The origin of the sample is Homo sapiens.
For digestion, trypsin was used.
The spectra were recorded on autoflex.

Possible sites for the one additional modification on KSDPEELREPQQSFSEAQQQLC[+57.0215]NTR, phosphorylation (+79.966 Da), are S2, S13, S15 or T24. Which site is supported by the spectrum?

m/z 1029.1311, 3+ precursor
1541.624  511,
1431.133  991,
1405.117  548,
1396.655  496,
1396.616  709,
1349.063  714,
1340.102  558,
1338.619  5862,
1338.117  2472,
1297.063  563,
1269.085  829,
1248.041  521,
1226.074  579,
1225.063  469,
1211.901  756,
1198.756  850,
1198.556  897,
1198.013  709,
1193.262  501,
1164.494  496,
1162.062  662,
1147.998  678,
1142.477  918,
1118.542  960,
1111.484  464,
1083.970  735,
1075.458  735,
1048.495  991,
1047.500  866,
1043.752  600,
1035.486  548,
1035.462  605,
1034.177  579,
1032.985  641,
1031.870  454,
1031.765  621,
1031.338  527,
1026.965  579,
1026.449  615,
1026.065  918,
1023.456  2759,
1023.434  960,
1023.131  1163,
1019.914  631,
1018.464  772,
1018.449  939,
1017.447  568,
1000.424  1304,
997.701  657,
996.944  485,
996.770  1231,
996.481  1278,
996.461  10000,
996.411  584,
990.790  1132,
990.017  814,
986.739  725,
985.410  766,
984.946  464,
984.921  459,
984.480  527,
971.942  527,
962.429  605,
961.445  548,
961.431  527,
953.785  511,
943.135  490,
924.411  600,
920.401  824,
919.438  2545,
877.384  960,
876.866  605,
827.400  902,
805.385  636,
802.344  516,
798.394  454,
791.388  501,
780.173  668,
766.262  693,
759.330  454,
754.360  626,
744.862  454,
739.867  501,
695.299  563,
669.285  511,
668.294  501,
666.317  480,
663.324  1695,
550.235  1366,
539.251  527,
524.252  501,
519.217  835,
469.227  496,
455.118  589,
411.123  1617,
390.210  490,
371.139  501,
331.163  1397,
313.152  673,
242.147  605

The observation of b3 at 411.123, b6 at 766.262 and y22^2 at 1338.117 is consistent with S2 and inconsistent with S13. A modification at S2 accounts for b3 at 411.123, b6 at 766.262 and y22^2 at 1338.117, whereas one at S15 does not. Judged by y5 at 663.324, y7 at 919.438 and y22^2 at 1338.117, the fit is to S2 and not to T24. Position of the modification: S2. Written out: KS[+79.9663]DPEELREPQQSFSEAQQQLC[+57.0215]NTR.

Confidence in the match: 99%
Annotation: 313.152 [b3-H3PO4], 390.210 [y3], 411.123 [b3], 469.227 [int. PEEL], 524.252 [y8^2], 539.251 [b5-H3PO4], 550.235 [y4], 663.324 [y5], 668.294 [b6-H3PO4], 695.299 [b11^2], 759.330 [b12^2], 766.262 [b6], 791.388 [y6], 827.400 [b14-H3PO4^2], 919.438 [y7], 961.445 [y16^2], 996.461 [precursor-H3PO4^3], 1017.447 [b8-H2O], 1023.131 [precursor-H2O^3], 1023.456 [precursor-NH3^3], 1035.462 [b8], 1047.500 [y8], 1048.495 [y8 M+1], 1075.458 [b18-NH3^2], 1083.970 [b18^2], 1118.542 [y9], 1147.998 [b19^2], 1164.494 [b9], 1225.063 [y20^2], 1338.117 [y22^2], 1338.619 [y22^2 M+1], 1396.616 [b23-H2O^2]